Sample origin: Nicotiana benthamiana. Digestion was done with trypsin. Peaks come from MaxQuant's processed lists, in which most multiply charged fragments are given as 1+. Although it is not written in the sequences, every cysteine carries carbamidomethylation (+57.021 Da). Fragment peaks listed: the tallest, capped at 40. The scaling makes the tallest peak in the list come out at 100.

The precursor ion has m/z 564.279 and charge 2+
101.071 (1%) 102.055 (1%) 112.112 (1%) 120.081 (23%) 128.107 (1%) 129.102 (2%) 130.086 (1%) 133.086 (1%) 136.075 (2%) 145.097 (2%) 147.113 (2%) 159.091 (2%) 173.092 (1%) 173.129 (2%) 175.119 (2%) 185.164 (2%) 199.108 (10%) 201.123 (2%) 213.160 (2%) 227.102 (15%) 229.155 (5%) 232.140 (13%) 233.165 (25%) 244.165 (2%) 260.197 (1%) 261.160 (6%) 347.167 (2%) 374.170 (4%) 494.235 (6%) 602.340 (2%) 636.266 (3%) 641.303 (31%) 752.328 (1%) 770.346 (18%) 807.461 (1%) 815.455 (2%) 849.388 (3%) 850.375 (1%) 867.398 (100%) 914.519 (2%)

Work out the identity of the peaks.
102.055 immonium E, 120.081 immonium F, 175.119 y1+, 199.108 internal-PE-CO, 227.102 internal-PE, 232.140 y2+, 233.165 a2+, 261.160 b2+, 347.167 y3+, 374.170 internal-PEF, 494.235 y4+, 636.266 internal-PEFFD, 641.303 y5+, 752.328 y6-H2O+, 770.346 y6+, 849.388 y7-H2O+, 850.375 y7-NH3+, 867.398 y7+

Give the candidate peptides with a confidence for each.
FLPEFFDGR
Confidence: very high
Alternative assignments: none found